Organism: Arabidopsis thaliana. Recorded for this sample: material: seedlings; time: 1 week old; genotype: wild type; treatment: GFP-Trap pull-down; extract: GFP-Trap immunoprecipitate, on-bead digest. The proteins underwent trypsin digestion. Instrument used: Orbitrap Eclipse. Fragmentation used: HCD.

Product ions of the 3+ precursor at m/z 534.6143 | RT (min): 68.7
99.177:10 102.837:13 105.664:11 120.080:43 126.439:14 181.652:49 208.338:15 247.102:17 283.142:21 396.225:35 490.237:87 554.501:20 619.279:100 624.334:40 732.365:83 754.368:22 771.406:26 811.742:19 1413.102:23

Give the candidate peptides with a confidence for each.
  NPAIVEFVLENSNR	0.99

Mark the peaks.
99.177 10 ?
102.837 13 ?
105.664 11 ?
120.080 43 imm. F
126.439 14 ?
181.652 49 ?
208.338 15 ?
247.102 17 ?
283.142 21 b3+
396.225 35 b4+
490.237 87 y4+
554.501 20 ?
619.279 100 y5+
624.334 40 b6+
732.365 83 y6+
754.368 22 b7-NH3+
771.406 26 b7+
811.742 19 ?
1413.102 23 ?